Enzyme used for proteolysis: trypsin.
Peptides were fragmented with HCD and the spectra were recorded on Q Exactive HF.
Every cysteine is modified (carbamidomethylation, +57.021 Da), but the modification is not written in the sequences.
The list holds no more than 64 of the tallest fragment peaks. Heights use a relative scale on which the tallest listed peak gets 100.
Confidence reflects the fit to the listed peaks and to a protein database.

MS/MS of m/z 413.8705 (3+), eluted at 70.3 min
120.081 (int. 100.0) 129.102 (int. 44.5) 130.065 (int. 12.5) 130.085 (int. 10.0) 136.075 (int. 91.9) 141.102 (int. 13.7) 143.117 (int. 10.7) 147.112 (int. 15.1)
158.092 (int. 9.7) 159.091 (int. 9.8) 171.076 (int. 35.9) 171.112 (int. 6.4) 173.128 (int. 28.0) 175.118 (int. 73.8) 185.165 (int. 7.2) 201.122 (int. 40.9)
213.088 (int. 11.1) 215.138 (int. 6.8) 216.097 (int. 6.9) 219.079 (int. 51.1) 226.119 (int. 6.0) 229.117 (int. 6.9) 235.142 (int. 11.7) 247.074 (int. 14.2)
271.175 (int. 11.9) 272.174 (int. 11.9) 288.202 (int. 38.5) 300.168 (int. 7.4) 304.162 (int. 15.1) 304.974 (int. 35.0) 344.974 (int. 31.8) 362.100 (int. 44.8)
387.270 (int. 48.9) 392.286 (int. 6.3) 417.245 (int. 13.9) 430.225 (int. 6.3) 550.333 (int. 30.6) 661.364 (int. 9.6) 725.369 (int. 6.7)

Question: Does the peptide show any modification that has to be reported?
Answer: No, none to report.

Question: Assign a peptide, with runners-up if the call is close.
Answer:
  DMDLSQYVIR [0.99]

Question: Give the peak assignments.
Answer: 136.075 = Imm-Y, 158.092 = y1-NH3, 173.128 = int. LS-CO, 175.118 = y1, 201.122 = int. LS, 216.097 = int. SQ, 219.079 = a2, 229.117 = int. DL, 247.074 = b2, 271.175 = y2-NH3, 288.202 = y2, 362.100 = b3, 387.270 = y3, 550.333 = y4, 661.364 = y5-NH3